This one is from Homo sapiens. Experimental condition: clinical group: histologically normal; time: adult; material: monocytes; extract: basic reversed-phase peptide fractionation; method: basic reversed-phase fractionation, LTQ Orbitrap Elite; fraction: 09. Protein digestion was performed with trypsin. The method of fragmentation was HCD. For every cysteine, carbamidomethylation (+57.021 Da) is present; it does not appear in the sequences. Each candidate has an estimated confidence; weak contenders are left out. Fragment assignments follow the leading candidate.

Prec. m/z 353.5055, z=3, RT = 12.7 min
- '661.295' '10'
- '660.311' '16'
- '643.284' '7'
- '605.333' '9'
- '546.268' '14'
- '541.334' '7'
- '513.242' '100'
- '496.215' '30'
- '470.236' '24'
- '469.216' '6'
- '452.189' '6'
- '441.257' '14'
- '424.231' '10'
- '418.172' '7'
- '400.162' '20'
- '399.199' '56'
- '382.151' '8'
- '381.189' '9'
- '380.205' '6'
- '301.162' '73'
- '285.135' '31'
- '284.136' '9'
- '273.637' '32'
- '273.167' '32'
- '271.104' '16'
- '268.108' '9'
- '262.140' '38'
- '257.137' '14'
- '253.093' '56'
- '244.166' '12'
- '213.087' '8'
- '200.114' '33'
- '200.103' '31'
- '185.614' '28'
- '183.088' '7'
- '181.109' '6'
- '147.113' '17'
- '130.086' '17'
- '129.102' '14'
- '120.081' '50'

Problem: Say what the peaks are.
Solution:
mz,ion
147.113,y1
262.140,y2
399.199,y3
200.103,y3^2
546.268,y4
273.637,y4^2
661.295,y5
200.114,b1
301.162,b2
513.242,b4
660.311,b5
129.102,y1-H2O
130.086,y1-NH3
284.136,b2-NH3
380.205,b3-H2O
381.189,b3-NH3
496.215,b4-NH3
643.284,b5-NH3
273.167,a2
213.087,int(PD)
253.093,int(HD)
285.135,int(FH)
400.162,int(DFH)
120.081,imm(F)

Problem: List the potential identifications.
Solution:
1. [Carbamyl]-RTPDFHDK (almost certain, 99%)